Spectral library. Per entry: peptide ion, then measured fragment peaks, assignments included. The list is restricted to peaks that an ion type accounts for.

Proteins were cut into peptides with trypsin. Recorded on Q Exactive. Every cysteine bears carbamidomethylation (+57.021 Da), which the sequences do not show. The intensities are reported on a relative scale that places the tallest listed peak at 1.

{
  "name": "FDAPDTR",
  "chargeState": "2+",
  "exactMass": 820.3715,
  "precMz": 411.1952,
  "mz": [120.0814, 158.0930, 175.1192, 213.0876, 235.1086, 244.6274, 259.1405, 263.1026, 276.1673, 374.1711, 391.1941, 471.2208, 488.2479, 559.2873, 674.3101],
  "intensity": [1.00, 0.03, 0.09, 0.03, 0.20, 0.07, 0.05, 0.24, 0.69, 0.02, 0.03, 0.03, 0.11, 0.16, 0.11],
  "ann": ["imm F", "y1-NH3", "y1", "internal PD", "a2", "y4^2", "y2-NH3", "b2", "y2", "y3-NH3", "y3", "y4-NH3", "y4", "y5", "y6"]
}
Probability correct: 99%

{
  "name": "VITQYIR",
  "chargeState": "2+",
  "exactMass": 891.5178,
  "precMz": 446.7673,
  "mz": [101.0710, 136.0760, 158.0927, 175.1190, 185.1650, 213.1599, 230.1135, 249.1603, 271.1765, 277.1551, 288.2020, 393.1770, 434.2413, 451.2672, 562.2958, 579.3262, 663.3511, 680.3735, 775.4443, 793.4567],
  "intensity": [0.04, 0.14, 0.04, 0.23, 0.53, 0.10, 0.17, 0.06, 0.06, 0.04, 0.03, 0.11, 0.08, 0.15, 0.04, 0.17, 0.03, 1.00, 0.03, 0.16],
  "ann": ["imm Q", "imm Y", "y1-NH3", "y1", "a2", "b2", "internal TQ", "internal YI-CO", "y2-NH3", "internal YI", "y2", "internal TQY", "y3-NH3", "y3", "y4-NH3", "y4", "y5-NH3", "y5", "y6-H2O", "y6"]
}
Probability correct: 99%

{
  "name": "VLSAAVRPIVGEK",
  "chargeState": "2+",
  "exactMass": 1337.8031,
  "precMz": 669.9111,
  "mz": [129.1027, 130.0867, 147.1132, 159.0772, 173.1289, 185.1656, 201.1236, 213.1606, 230.1151, 258.1461, 282.1816, 300.1924, 329.1821, 333.1786, 432.2481, 620.3729, 642.3860, 697.4367, 798.4814, 897.5520, 968.5900, 1039.6263, 1109.6370, 1126.6646, 1239.7297, 1338.8171],
  "intensity": [0.19, 0.21, 0.23, 0.05, 0.03, 0.66, 0.05, 0.26, 0.07, 0.06, 0.05, 0.05, 0.03, 0.13, 0.07, 0.10, 0.09, 0.04, 0.05, 0.11, 0.19, 0.20, 0.08, 1.00, 0.06, 0.23],
  "ann": ["y1-H2O", "y1-NH3", "y1", "internal SA", "internal LS-CO", "a2", "internal LS", "b2", "internal SAA", "y2-H2O", "b3-H2O", "b3", "internal SAAV", "y3", "y4", "y12^2", "y6", "b7", "y7", "y8", "y9", "y10", "y11-NH3", "y11", "y12", "prec"]
}
Probability correct: 99%

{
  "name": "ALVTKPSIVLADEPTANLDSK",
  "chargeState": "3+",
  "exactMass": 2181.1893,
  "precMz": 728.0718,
  "mz": [102.0541, 129.1027, 157.1340, 183.1131, 185.1287, 201.1234, 213.1606, 217.0826, 230.1500, 234.1451, 245.0773, 298.1774, 300.1564, 349.1730, 384.1887, 385.2440, 397.2444, 576.2999, 612.3000, 647.3446, 748.3903, 810.5026, 845.4360, 909.5781, 1089.5042, 1160.5415],
  "intensity": [0.17, 0.28, 0.45, 0.10, 0.41, 0.27, 0.10, 0.10, 0.18, 0.25, 0.22, 0.10, 0.14, 0.14, 0.14, 0.13, 0.13, 0.15, 0.18, 0.38, 0.14, 0.17, 1.00, 0.42, 0.16, 0.15],
  "ann": ["imm E", "y1-H2O", "a2", "internal VT-H2O", "b2", "internal VT", "internal LV", "internal DE-CO", "internal TK", "y2", "internal DE", "internal PSI", "internal LAD", "y3", "internal PTAN", "b4", "b8-NH3^2", "y5", "internal PTANLD", "y6", "y7", "b8", "y8", "b9", "y10", "y11"]
}
Probability correct: 99%

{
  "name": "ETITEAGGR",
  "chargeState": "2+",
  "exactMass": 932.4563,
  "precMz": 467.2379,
  "mz": [102.0558, 112.0872, 158.0925, 175.1196, 187.1445, 197.1289, 203.1032, 213.0874, 215.1144, 215.1391, 231.0979, 272.1357, 289.1629, 326.1718, 343.1736, 360.1999, 427.2203, 471.2318, 489.2437, 590.2905, 703.3734],
  "intensity": [0.13, 0.08, 0.14, 0.25, 0.20, 0.09, 0.25, 0.34, 0.08, 0.07, 0.28, 0.14, 0.19, 0.03, 0.12, 0.74, 0.04, 0.08, 0.42, 1.00, 0.31],
  "ann": ["a1", "imm R-NH3", "y1-NH3", "y1", "internal TI-CO", "internal TI-H2O", "a2", "b2-H2O", "y2-NH3", "internal TI", "b2", "y3-NH3", "y3", "b3-H2O", "y4-NH3", "y4", "b4-H2O", "y5-H2O", "y5", "y6", "y7"]
}
Probability correct: 99%